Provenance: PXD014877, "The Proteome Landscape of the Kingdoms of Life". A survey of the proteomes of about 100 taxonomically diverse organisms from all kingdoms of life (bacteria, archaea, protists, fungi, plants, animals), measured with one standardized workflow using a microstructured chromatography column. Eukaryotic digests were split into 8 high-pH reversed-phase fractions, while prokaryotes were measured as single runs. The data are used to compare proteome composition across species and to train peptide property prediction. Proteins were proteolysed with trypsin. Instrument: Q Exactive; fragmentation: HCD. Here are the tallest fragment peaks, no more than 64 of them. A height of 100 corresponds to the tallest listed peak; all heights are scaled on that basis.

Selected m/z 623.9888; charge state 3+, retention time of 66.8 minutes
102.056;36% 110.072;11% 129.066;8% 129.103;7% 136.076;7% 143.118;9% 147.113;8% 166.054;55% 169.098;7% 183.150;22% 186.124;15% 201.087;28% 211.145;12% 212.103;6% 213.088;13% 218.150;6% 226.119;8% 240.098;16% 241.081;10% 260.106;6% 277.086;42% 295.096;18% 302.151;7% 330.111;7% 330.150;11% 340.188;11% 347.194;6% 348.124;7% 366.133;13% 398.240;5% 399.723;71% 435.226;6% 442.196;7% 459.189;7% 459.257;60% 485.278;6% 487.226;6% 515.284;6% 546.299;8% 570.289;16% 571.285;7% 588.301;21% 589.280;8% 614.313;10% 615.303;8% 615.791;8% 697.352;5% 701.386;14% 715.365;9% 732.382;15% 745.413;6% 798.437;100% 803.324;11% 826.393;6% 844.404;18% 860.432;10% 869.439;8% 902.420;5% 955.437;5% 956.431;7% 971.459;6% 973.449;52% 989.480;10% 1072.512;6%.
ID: AVK[Carbamidomethyl]EETEEVPIEPQSK (70%) / AVKE[Carbamidomethyl]ETEEVPIEPQSK (10%) / [Carbamidomethyl]-AVKEETEEVPIEPQSK (5%)
Measured neutral mass: 1868.945 Da
Peak annotations (first sequence): imm E = 102.056, y1-H2O = 129.103, a2 = 143.118, y1 = 147.113, internal-PI-CO = 183.150, internal-PI = 211.145, internal-PQ = 226.119, internal-PIE = 340.188, y7(2+) = 399.723, internal-EPQS = 442.196, y4 = 459.257, b4 = 485.278, b8(2+) = 487.226, y5-H2O = 570.289, y5 = 588.301, b5 = 614.313, b6-H2O = 697.352, y6 = 701.386, b6 = 715.365, y7 = 798.437, b7-H2O = 826.393, b7 = 844.404, b8-H2O = 955.437, b8-NH3 = 956.431, b8 = 973.449, b9 = 1072.512